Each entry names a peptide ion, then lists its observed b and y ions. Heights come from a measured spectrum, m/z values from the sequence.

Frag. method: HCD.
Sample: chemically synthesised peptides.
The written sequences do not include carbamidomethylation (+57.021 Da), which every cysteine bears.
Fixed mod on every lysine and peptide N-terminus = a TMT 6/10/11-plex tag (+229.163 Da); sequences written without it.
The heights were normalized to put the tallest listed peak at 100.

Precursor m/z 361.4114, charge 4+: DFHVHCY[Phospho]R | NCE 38
175.119	26	y1
315.166	4	b3^2
345.197	100	b1
358.123	27	y4^2
407.657	3	y5^2
418.149	30	y2
476.186	4	y6^2
492.266	28	b2
578.179	42	y3
629.324	15	b3
715.238	14	y4
814.307	4	y5

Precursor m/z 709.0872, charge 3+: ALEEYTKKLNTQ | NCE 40
147.076	23	y1
248.124	11	y2
301.207	100	b1
414.291	43	b2
543.334	54	b3
595.387	7	y6^2
645.911	7	y7^2
647.376	13	b7^2
672.377	51	b4
727.443	10	y8^2
791.964	10	y9^2
826.005	6	b8^2
832.509	18	y5
835.440	21	b5
856.485	11	y10^2
913.027	18	y11^2
936.488	12	b6
1290.815	4	y7

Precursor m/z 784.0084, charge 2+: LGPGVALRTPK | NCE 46
343.254	67	b1
376.276	32	y1
400.276	45	b2
422.284	2	y5^2
473.328	100	y2
497.328	9	b3
554.350	35	b4
574.376	21	y3
584.374	2	y9^2
596.374	1	b10^2
612.885	1	y10^2
653.418	41	b5
724.456	45	b6
730.477	4	y4
837.540	21	b7
843.561	3	y5
914.598	5	y6
993.641	7	b8
1013.667	2	y7
1094.688	2	b9
1167.741	10	y9
1191.741	2	b10
1224.763	20	y10

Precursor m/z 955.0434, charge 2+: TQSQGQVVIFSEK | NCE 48
331.218	100	b1
376.276	63	y1
459.276	78	b2
505.318	18	y2
546.308	45	b3
592.350	29	y3
674.367	40	b4
731.389	45	b5
739.419	22	y4
852.503	12	y5
859.447	92	b6
951.571	6	y6
958.516	30	b7
1050.640	3	y7
1057.584	14	b8
1170.668	3	b9

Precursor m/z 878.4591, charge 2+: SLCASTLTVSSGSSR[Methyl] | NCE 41
189.135	59	y1
276.167	11	y2
317.202	100	b1
420.220	11	y4
430.286	41	b2
507.252	12	y5
590.317	38	b3
594.284	11	y6
661.354	30	b4
693.353	8	y7
748.386	30	b5
794.400	11	y8
849.434	34	b6
907.484	12	y9
962.518	13	b7
1008.532	8	y10
1063.566	17	b8
1095.564	14	y11
1166.601	17	y12
1326.632	16	y13
1439.716	11	y14

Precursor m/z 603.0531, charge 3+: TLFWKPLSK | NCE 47
331.218	85	b1
376.276	38	y1
444.302	74	b2
463.308	52	y2
515.855	7	y5^2
567.857	10	b5^2
576.392	14	y3
591.370	59	b3
608.895	3	y6^2
673.445	100	y4
682.429	3	y7^2
716.442	1	b8^2
738.971	1	y8^2
777.450	15	b4
1030.703	3	y5

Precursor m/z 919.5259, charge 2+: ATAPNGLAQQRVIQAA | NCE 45
161.092	3	y2
301.207	100	b1
402.255	87	b2
473.292	53	b3
657.404	6	y6
684.388	11	b5
741.409	37	b6
785.463	4	y7
839.484	2	b14^2
854.493	17	b7
913.521	3	y8
925.530	11	b8
984.559	4	y9
1053.589	3	b9
1097.643	3	y10
1154.664	4	y11
1365.760	10	y13
1537.844	3	y15